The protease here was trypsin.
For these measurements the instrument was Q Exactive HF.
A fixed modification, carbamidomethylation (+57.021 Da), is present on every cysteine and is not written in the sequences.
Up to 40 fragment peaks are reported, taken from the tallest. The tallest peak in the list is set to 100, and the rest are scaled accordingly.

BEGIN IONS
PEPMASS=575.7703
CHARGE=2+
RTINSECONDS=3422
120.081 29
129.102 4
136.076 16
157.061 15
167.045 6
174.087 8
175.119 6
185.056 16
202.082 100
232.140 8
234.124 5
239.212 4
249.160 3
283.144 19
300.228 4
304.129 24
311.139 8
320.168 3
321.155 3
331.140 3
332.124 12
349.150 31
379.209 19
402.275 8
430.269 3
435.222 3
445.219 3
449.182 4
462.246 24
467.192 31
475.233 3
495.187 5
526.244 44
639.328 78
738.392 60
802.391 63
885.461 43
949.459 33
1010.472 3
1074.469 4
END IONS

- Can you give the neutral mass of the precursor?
  1149.526 Da = 2 × (m/z − 1.00728).

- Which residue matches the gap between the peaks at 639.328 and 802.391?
  Here the gap is 163.063, a match for tyrosine (Y) with its residue mass of 163.063.

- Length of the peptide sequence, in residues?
  9 amino acid residues.

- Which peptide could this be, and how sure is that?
  - SNFYIM(ox)FGR	confident, 99%

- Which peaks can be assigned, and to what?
  y(1): 175.119
y(2): 232.140
y(3): 379.209
y(4): 526.244
y(5): 639.328
y(5)^2: 320.168
y(6): 802.391
y(7): 949.459
y(7)^2: 475.233
b(2): 202.082
b(3): 349.150
y(4)-CH4SO: 462.246
y(6)-CH4SO: 738.392
y(7)-CH4SO: 885.461
b(2)-NH3: 185.056
b(3)-H2O: 331.140
b(3)-NH3: 332.124
b(4)-NH3: 495.187
a(2): 174.087
a(3): 321.155
int FY-CO: 283.144
int FY: 311.139
imm(F): 120.081
imm(Y): 136.076

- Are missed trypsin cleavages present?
  No missed sites.

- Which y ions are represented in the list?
  y1, y2, y3, y4, y5, y6 and y7.